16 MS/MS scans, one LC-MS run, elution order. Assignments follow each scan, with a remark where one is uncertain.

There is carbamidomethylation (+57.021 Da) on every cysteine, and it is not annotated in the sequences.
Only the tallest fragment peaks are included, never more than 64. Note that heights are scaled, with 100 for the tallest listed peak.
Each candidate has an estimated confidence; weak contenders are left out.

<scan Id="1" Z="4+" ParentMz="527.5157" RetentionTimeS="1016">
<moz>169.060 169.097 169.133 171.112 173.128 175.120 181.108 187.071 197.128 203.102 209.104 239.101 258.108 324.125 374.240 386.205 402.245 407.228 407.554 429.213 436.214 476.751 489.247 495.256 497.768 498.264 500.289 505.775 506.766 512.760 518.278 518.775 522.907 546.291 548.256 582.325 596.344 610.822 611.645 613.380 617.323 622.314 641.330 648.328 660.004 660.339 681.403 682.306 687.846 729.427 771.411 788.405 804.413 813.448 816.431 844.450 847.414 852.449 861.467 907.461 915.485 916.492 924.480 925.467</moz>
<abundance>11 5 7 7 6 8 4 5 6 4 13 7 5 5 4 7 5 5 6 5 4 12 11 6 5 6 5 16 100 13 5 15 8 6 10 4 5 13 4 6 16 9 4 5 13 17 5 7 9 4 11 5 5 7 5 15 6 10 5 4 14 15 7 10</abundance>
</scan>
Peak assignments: 660.339: y19 3+ M+1; 617.323: y17 3+; 610.822: y12 2+; 660.004: y19 3+; 169.060: b2-H2O; 852.449: y16-NH3 2+; 548.256: b11-NH3 2+; 925.467: y17 2+; 498.264: y9 2+; 495.256: y19 4+; 407.554: y12 3+; 187.071: b2; 258.108: b3; 681.403: y6; 374.240: y3
Candidate sequences:
* [Acetyl]-SGAEEDKKPAGDQAGHINLK | 90%
Calculated mass: 2106.0342 Da

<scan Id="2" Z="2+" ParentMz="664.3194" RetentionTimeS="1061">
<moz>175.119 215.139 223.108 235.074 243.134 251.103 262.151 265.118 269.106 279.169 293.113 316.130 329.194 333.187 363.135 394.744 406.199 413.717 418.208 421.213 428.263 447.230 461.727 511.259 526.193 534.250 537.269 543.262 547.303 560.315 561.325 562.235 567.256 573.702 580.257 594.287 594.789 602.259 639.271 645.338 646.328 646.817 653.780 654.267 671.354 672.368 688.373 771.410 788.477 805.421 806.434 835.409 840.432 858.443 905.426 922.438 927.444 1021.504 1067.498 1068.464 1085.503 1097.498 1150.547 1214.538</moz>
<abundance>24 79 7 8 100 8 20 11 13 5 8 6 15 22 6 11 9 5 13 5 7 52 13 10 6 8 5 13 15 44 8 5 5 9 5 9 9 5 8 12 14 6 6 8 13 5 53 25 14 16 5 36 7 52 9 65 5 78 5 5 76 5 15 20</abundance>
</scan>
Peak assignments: 243.134: b2; 215.139: a2; 1021.504: y9-CH4SO; 1085.503: y9; 922.438: y8; 688.373: y6; 447.230: y4; 858.443: y8-CH4SO; 560.315: y5; 835.409: y7; 771.410: y7-CH4SO; 175.119: y1; 333.187: y3; 262.151: y2; 1214.538: y10; 1150.547: y10-CH4SO; 671.354: y6-NH3; 543.262: y9 2+; 461.727: y8 2+; 418.208: y7 2+; 265.118: internal-EY-CO; 511.259: y9-CH4SO 2+; 406.199: b3; 251.103: internal-YS; 293.113: internal-EY; 534.250: y9-H2O 2+; 235.074: internal-SM[Oxidation]; 223.108: internal-YS-CO; 526.193: internal-YSM[Oxidation]Q; 363.135: internal-SM[Oxidation]Q; 1067.498: y9-H2O; 1068.464: y9-NH3
Candidate sequences:
* IEYSM[Oxidation]QLNASR | 99%
Calculated mass: 1326.6238 Da

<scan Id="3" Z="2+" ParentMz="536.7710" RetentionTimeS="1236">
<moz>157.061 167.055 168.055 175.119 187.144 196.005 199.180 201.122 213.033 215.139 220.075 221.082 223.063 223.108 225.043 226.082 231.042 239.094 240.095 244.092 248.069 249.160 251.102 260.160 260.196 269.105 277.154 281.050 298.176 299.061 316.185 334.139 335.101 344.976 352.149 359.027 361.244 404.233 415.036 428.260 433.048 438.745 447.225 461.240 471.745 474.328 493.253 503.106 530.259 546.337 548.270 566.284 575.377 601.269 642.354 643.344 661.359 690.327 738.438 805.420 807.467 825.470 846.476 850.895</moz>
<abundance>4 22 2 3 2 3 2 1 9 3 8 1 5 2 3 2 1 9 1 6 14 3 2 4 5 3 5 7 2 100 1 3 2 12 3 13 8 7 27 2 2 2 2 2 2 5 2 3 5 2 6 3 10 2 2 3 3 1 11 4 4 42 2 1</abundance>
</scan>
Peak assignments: 825.470: y7; 248.069: b2; 738.438: y6; 575.377: y5; 220.075: a2; 361.244: y3; 404.233: y7-H2O 2+; 474.328: y4; 260.196: y2; 807.467: y7-H2O; 352.149: internal-SYT; 334.139: internal-SYT-H2O; 493.253: y8 2+; 298.176: internal-TLT-H2O; 335.101: b3; 316.185: internal-TLT
Candidate sequences:
* SCSYTLTIK | 99%
Calculated mass: 1071.5270 Da

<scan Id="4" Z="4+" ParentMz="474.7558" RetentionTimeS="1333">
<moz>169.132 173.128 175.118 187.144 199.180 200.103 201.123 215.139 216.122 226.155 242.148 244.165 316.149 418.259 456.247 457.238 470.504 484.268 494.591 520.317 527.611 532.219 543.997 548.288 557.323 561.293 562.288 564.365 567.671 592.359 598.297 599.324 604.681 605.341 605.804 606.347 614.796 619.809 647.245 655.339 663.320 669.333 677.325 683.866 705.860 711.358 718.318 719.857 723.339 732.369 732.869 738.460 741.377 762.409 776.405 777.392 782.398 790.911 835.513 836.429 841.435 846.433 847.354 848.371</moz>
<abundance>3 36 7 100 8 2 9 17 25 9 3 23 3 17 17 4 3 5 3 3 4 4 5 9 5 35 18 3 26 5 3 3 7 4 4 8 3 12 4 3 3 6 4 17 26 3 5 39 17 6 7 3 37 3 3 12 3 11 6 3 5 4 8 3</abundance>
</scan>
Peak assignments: 187.144: a2; 741.377: y13 2+; 173.128: internal-TV-CO; 561.293: y15 3+; 244.165: y2; 215.139: b2; 418.259: y8 2+; 456.247: y12 3+; 683.866: y12 2+; 790.911: y14 2+; 226.155: y2-H2O; 201.123: internal-TV; 732.869: y13-NH3 2+; 835.513: y8; 732.369: y13-H2O 2+; 841.435: y15 2+; 527.611: y14 3+; 532.219: internal-MRDE; 494.591: y13 3+; 316.149: internal-TVD; 782.398: y14-NH3 2+; 738.460: y7
Candidate sequences:
* TLTVDMRDEPGARPIPK | 90%
Calculated mass: 1894.9935 Da

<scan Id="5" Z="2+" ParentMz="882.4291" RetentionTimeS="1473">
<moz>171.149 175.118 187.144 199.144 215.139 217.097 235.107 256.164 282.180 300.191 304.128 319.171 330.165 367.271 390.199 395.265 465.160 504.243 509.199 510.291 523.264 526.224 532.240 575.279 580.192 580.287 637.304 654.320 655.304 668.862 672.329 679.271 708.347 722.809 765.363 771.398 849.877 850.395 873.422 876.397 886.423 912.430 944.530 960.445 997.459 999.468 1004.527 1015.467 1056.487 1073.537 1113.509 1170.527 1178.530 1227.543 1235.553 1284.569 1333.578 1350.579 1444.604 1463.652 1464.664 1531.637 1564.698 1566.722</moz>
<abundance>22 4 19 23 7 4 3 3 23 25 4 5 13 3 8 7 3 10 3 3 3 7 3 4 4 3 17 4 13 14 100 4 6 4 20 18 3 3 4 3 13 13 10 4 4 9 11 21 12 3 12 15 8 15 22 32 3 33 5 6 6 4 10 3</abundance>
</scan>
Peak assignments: 672.329: y6; 1350.579: y12; 300.191: b3; 199.144: b2; 282.180: b3-H2O; 1235.553: y11; 171.149: a2; 1015.467: y9; 187.144: internal-TI-CO; 771.398: y7; 886.423: y8; 655.304: y6-NH3; 330.165: internal-TID; 504.243: y4; 1564.698: y14; 390.199: y3; 1178.530: y10; 526.224: internal-PANNE; 215.139: internal-TI; 395.265: b4-H2O; 1464.664: y13 M+1; 1463.652: y13; 654.320: y6-H2O; 997.459: y9-H2O; 575.279: y5; 510.291: b5-H2O; 465.160: internal-DGYE
Candidate sequences:
* VVTIDGYEDVPANNEK with an M+1 precursor | 90%
Calculated mass: 1761.8421 Da
Looks chimeric with: FSSCGGGGGSFGAGGGFGSR (2+), giving 175.118: y1; 235.107: b2; 319.171: y3; 523.264: y5; 580.287: y6; 637.304: y7; 765.363: y9; 912.430: y10; 999.468: y11; 1056.487: y12; 1113.509: y13; 1170.527: y14; 1227.543: y15; 1284.569: y16; 1444.604: y17; 1531.637: y18

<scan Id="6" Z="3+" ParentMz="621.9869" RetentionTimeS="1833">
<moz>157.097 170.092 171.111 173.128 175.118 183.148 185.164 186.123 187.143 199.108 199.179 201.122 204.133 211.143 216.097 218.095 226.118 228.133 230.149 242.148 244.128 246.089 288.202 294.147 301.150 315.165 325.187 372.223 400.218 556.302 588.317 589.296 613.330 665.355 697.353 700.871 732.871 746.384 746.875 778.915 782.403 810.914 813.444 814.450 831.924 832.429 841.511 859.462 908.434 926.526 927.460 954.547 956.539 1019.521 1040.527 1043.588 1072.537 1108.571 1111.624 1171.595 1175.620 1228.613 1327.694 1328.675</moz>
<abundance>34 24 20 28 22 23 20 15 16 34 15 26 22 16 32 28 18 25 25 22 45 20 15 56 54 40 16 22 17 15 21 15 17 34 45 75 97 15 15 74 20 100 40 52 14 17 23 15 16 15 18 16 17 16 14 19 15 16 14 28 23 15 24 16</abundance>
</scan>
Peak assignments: 810.914: y15 2+; 732.871: y13 2+; 700.871: y13-CH4SO 2+; 778.915: y15-CH4SO 2+; 294.147: y2; 301.150: b4; 244.128: b3; 697.353: y12 2+; 315.165: internal-GVAS; 665.355: y12-CH4SO 2+; 228.133: internal-GVA; 230.149: y2-CH4SO; 1175.620: y10; 372.223: a5; 588.317: y10 2+; 782.403: y14 2+; 226.118: b3-H2O; 400.218: b5; 1111.624: y10-CH4SO
Candidate sequences:
* SGVGVASMGVMRPELVM[Oxidation]K | 90%
Calculated mass: 1862.9416 Da

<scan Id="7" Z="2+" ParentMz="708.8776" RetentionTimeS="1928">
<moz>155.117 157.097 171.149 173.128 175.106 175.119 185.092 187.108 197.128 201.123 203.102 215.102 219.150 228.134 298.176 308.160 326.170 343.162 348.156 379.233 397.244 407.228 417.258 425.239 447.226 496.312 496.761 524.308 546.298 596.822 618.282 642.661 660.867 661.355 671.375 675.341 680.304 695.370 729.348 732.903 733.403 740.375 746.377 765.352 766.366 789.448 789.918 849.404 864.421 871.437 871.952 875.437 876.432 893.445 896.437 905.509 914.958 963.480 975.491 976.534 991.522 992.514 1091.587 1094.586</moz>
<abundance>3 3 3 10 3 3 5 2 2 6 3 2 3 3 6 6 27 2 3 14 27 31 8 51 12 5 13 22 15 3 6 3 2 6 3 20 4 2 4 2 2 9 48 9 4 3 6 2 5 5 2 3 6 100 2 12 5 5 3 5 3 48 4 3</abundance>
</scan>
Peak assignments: 893.445: y7; 425.239: b4; 746.377: y6; 992.514: y8; 407.228: b4-H2O; 326.170: b3; 397.244: a4; 524.308: b5; 675.341: y5; 546.298: y4; 496.761: y8 2+; 447.226: y7 2+; 173.128: internal-TV-CO; 417.258: y3; 308.160: b3-H2O; 201.123: internal-TV; 298.176: a3; 496.312: a5; 1091.587: y9; 729.348: y6-NH3; 596.822: y10 2+; 671.375: b6; 348.156: internal-FAE; 975.491: y8-NH3; 875.437: y7-H2O; 197.128: a2
Candidate sequences:
* [Gln->pyro-Glu]-QLTVVFAEENRK | 99%
Calculated mass: 1415.7409 Da

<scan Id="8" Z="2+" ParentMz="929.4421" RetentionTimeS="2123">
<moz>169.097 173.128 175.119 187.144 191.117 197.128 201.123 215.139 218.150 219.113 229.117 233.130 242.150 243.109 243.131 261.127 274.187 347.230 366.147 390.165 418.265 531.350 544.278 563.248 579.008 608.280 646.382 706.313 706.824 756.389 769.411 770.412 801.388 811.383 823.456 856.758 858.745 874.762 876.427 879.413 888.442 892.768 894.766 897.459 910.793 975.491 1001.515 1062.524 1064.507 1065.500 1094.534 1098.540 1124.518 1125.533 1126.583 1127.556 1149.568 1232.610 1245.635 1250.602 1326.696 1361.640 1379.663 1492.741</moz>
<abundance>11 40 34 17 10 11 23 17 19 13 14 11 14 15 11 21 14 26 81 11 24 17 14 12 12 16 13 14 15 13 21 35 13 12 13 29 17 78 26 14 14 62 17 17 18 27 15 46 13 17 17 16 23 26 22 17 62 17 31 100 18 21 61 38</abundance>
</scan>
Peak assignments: 1250.602: y12; 366.147: b3; 1149.568: y11; 1379.663: y13; 1062.524: y10; 1492.741: y14; 975.491: y9; 876.427: y8; 347.230: y3; 418.265: y4; 1361.640: y13-H2O; 1232.610: y12-H2O; 531.350: y5; 608.280: b5; 544.278: b5-CH4SO; 219.113: b2; 646.382: y6; 811.383: y15-H2O 2+; 191.117: a2
Candidate sequences:
* FAM[Oxidation]LETSSVDDDLASLK | 99%
Calculated mass: 1856.8714 Da

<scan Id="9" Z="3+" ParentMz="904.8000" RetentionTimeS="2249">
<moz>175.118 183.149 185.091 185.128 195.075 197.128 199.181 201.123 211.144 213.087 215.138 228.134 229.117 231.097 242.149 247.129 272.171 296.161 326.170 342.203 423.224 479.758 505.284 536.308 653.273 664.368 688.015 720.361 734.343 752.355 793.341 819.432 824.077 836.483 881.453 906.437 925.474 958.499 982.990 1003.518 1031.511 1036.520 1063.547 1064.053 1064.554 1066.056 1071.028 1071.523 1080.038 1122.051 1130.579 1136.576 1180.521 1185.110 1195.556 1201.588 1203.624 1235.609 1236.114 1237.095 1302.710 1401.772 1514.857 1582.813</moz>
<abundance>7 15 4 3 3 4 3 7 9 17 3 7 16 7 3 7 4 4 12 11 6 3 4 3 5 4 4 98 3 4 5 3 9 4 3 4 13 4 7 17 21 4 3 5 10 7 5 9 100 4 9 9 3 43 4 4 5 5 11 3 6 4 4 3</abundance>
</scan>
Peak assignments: 1080.038: y20 2+; 1185.110: y22 2+; 1031.511: y19 2+; 213.087: b2-H2O; 1003.518: b10-H2O; 183.149: internal-LP-CO; 925.474: y17 2+; 326.170: b3-H2O; 1071.523: y20-NH3 2+; 1136.576: y21 2+; 211.144: internal-LP; 175.118: y1; 231.097: b2; 982.990: y18 2+; 423.224: b4-H2O; 1071.028: y20-H2O 2+; 505.284: y4; 958.499: y9; 197.128: internal-TL-H2O; 479.758: y9 2+; 215.138: internal-TL; 536.308: b5-H2O
Candidate sequences:
* ETLPLPPDASNTLYIEGLPADSSRR | 90%
Calculated mass: 2711.3766 Da

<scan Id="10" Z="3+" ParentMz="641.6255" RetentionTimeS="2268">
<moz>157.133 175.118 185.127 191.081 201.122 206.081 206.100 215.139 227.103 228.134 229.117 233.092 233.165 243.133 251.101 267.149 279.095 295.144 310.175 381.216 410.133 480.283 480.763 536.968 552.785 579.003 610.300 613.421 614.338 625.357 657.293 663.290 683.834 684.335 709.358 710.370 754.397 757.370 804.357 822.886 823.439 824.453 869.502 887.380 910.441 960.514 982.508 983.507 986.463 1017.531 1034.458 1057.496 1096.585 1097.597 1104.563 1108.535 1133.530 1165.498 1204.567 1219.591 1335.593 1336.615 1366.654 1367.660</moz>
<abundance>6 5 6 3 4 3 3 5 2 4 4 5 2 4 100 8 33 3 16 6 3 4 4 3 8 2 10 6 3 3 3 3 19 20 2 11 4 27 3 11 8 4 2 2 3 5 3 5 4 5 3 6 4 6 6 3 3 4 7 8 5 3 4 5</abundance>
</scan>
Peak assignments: 251.101: a2; 279.095: b2; 757.370: y13 2+; 684.335: y12 2+ M+1; 683.834: y12 2+; 310.175: y2; 710.370: y6; 822.886: y14 2+; 610.300: y11 2+; 1219.591: y11; 552.785: y10 2+; 267.149: internal-FF-CO; 381.216: y3; 1104.563: y10; 215.139: internal-LT; 1367.660: y12 M+1; 1017.531: y9; 960.514: y8; 201.122: internal-EV-CO; 480.283: y4; 229.117: internal-EV; 480.763: y8 2+; 1366.654: y12; 410.133: b3; 295.144: internal-FF
Candidate sequences:
* DYMFFDSGHLTEVAYK | 99%
Calculated mass: 1921.8557 Da
From protein: GDSL esterase/lipase 2 (LOC107770381, A0A1S3XYZ9)
Position in protein: 457-472

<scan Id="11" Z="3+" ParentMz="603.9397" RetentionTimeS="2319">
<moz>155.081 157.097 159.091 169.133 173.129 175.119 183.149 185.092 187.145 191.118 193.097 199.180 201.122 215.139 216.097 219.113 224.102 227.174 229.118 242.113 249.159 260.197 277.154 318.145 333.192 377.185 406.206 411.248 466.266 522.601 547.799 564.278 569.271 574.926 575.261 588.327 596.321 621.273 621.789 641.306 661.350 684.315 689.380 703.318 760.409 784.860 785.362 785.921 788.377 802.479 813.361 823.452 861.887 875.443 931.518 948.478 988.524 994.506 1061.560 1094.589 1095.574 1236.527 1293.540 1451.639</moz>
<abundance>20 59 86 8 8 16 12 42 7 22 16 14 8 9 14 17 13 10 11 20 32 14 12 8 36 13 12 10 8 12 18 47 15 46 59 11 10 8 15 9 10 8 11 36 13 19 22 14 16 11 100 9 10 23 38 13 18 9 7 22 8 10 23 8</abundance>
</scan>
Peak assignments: 813.361: y12 2+; 159.091: Imm-W; 575.261: y13 3+ M+1; 157.097: a2; 564.278: y8 2+; 574.926: y13 3+; 185.092: b2; 333.192: y2; 703.318: y10 2+; 785.362: y11 2+ M+1; 242.113: b3; 784.860: y11 2+; 621.789: y9 2+; 224.102: b3-H2O; 861.887: y13 2+; 318.145: internal-PGY
Candidate sequences:
* SPGYYDGRYWTMWK | 99%
Calculated mass: 1808.7981 Da

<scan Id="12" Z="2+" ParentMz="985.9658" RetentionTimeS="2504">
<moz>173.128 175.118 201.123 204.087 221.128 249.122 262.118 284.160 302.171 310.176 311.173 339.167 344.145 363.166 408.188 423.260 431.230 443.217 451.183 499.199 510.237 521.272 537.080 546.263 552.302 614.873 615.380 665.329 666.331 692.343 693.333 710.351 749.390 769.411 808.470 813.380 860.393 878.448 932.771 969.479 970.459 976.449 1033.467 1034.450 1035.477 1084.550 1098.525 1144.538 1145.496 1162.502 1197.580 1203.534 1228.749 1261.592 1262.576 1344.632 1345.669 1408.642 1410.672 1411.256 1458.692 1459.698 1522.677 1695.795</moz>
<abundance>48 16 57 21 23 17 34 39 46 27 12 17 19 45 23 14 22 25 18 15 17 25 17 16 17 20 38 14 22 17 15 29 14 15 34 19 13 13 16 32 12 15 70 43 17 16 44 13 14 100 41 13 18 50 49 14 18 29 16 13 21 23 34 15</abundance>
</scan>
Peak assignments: 1162.502: y9; 1033.467: y8; 201.123: b2; 173.128: a2; 302.171: b3; 363.166: internal-TFN; 1197.580: y10-CH4SO; 284.160: b3-H2O; 262.118: internal-FN; 1522.677: y12; 710.351: b6; 1408.642: y11; 310.176: y2; 221.128: internal-TF-CO; 1459.698: y12-CH4SO M+1; 431.230: b4-H2O; 1458.692: y12-CH4SO; 813.380: y6; 692.343: b6-H2O; 249.122: internal-TF; 552.302: y4; 510.237: internal-TFNF; 976.449: y7; 423.260: y3
Candidate sequences:
* SITFNFVEGYM[Oxidation]NELYK | 99%
Calculated mass: 1969.9132 Da

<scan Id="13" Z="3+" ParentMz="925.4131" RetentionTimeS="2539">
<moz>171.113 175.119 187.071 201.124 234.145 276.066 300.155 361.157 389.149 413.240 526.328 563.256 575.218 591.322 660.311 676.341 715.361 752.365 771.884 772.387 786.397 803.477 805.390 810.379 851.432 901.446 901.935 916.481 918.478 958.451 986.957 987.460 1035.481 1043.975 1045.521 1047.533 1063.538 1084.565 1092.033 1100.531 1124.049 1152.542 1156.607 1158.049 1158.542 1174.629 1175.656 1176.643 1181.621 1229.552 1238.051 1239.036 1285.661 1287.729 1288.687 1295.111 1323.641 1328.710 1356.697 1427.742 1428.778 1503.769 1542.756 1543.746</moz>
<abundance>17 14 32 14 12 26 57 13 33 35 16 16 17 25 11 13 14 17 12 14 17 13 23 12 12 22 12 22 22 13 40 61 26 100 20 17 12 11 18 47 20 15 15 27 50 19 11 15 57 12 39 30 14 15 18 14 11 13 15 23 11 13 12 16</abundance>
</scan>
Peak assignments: 1043.975: y18 2+; 987.460: y17 2+ M+1; 300.155: b3; 1158.542: y20 2+ M+1; 1100.531: y19 2+; 986.957: y17 2+; 1238.051: y21 2+; 389.149: internal-ICD; 187.071: b2; 1158.049: y20 2+; 1035.481: y18-NH3 2+; 1427.742: y12; 901.446: y15 2+; 1092.033: y19-NH3 2+; 575.218: b5; 1356.697: y11; 1156.607: y9; 772.387: y13 2+ M+1; 1285.661: y10; 958.451: y16 2+; 1229.552: y21-NH3 2+; 771.884: y13 2+; 1542.756: y13
Candidate sequences:
* GEICDINGNCVDAAEDEFFRLTTK | 90%
Calculated mass: 2773.2323 Da
From protein: F-ATPase gamma subunit (LOC104212794, A0A1U7VDR1)
Position in protein: 250-273
Looks chimeric with: GLELIPSENFTSVSVM[Oxidation]QAVGSVM[Oxidation]TNK (3+), giving 171.113: b2; 413.240: b4; 526.328: b5; 752.365: y7; 851.432: y8

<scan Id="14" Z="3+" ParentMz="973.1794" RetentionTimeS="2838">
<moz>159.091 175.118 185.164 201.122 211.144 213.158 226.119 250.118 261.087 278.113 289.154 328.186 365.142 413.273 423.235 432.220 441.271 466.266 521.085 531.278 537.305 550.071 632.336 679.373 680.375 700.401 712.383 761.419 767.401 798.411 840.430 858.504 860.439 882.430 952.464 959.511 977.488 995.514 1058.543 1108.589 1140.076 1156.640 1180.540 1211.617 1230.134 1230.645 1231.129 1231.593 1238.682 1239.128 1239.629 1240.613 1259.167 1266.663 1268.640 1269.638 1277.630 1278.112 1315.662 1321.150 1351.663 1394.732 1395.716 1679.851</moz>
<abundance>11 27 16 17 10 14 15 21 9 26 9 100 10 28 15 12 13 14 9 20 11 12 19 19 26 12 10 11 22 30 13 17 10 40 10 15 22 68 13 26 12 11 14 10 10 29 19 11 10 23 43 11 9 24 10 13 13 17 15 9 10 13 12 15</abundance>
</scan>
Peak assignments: 328.186: b3; 995.514: y9; 1239.629: y25 2+ M+1; 882.430: y8; 1230.645: y25-H2O 2+ M+1; 413.273: a4; 175.118: y1; 680.375: y6; 1108.589: y10; 1266.663: y12; 1239.128: y25 2+; 977.488: y9-H2O; 767.401: y7; 201.122: internal-TV; 185.164: a2; 1679.851: y17; 423.235: y3; 466.266: internal-PPSAL; 213.158: b2; 441.271: b4; 1394.732: y14; 840.430: y17 2+; 1230.134: y25-H2O 2+; 211.144: internal-IP; 1238.682: b12
Candidate sequences:
* IVDIPPSALAFNPSTGAGTIIDSGTVFTR | 90%
Calculated mass: 2916.5233 Da

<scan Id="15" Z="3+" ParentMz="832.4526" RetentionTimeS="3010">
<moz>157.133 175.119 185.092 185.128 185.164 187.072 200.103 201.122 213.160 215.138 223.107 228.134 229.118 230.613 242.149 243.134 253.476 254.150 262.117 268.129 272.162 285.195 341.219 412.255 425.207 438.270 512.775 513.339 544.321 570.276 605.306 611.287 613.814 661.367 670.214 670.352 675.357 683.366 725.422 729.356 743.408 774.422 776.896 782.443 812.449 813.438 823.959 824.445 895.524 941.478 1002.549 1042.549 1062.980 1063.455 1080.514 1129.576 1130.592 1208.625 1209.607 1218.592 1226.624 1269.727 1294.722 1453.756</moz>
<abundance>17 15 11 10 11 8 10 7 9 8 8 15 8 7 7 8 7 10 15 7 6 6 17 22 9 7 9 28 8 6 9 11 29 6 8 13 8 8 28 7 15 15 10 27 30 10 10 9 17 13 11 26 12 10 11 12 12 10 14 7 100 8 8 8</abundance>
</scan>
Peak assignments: 1226.624: y12; 812.449: y8; 613.814: y12 2+; 513.339: y5; 725.422: y7; 782.443: b8; 1042.549: y10; 412.255: b4; 157.133: internal-AI-CO; 895.524: b9; 341.219: b3; 262.117: internal-FN; 228.134: internal-VQ; 1209.607: y12-NH3; 670.352: y13 2+; 941.478: y9; 1129.576: y11; 185.092: internal-PS; 185.164: a2; 1208.625: y12-H2O; 200.103: internal-QA; 185.128: internal-AI; 512.775: y10-H2O 2+; 605.306: y12-NH3 2+; 213.160: b2; 1269.727: b12; 1453.756: y14; 187.072: internal-AD
Candidate sequences:
* LVQAIADALFNLPSTESPDGPLVK | 50%
* IVQAIADALFNLPSTESPDGPLVK | 50%

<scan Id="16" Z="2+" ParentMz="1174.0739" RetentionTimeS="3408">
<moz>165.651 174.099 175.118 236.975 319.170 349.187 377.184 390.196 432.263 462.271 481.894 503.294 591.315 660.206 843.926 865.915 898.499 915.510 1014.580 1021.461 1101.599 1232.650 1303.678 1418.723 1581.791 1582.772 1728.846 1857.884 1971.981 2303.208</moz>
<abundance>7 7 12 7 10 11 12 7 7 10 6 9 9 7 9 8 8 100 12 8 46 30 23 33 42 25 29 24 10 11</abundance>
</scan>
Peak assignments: 915.510: y9; 1101.599: y11; 1581.791: y15; 1418.723: y14; 1232.650: y12; 1728.846: y16; 1857.884: y17; 1303.678: y13; 1014.580: y10; 175.118: y1; 377.184: b4; 349.187: a4; 319.170: y3; 503.294: y5; 898.499: y9-NH3; 432.263: y4
Candidate sequences:
* GVGYIEFYDAMSVPMAIALSGR | 99%
Calculated mass: 2346.1388 Da

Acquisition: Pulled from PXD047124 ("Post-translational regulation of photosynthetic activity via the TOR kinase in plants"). Source organism: Nicotiana benthamiana. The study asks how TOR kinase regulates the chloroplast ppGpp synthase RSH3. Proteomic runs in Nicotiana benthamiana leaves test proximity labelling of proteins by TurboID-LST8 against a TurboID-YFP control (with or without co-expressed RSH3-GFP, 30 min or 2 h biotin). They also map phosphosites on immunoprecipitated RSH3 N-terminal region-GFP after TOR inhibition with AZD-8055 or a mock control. Sample conditions: material: leaf. Protease for the digest: trypsin. Spectra were recorded on Q Exactive using HCD fragmentation.